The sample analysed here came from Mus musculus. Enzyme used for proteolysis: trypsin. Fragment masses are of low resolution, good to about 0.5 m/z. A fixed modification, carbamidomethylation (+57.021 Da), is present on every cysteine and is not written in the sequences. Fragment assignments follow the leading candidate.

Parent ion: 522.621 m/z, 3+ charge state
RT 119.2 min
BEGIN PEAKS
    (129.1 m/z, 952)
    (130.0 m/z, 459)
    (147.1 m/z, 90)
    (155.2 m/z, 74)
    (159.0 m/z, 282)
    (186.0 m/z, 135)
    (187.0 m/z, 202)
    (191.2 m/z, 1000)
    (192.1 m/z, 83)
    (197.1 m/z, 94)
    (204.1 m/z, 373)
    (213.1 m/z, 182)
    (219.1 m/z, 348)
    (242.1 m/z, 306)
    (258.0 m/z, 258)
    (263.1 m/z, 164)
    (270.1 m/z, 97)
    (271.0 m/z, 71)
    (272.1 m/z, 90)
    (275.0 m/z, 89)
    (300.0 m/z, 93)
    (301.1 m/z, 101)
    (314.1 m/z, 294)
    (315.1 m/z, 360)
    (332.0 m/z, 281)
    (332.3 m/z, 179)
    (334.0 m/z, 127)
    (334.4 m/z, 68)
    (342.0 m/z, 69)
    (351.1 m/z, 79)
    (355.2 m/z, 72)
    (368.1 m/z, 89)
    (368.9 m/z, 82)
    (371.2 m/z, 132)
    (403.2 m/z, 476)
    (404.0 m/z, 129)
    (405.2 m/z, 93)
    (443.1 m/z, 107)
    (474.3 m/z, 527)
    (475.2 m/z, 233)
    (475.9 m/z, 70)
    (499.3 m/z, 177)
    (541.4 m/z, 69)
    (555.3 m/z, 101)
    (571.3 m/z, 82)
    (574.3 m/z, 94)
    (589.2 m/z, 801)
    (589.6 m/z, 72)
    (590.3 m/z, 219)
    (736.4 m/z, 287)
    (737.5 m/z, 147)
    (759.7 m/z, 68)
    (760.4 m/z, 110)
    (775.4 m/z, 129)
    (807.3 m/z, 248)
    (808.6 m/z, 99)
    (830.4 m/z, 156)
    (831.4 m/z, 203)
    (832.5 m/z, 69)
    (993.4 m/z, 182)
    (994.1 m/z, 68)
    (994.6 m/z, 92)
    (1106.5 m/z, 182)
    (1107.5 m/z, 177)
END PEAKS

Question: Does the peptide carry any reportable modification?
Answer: No.

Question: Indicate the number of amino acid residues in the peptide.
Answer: Number of residues: 14.

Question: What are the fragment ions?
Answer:
mz,ion
147.1,y1
204.1,y2
403.2,y4
474.3,y5
589.2,y6
736.4,y7
807.3,y8
993.4,y9
1106.5,y10
219.1,b2
830.4,b7
129.1,y1-H2O
187.0,y2-NH3
555.3,b5-H2O
191.2,a2
314.1,b3-H2O or y3-H2O
332.0,y3 or b3
159.0,W immonium
404.0,y4 iso1
737.5,y7 iso1

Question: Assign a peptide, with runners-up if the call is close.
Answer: AFIKLWAFDAAQGK 0.99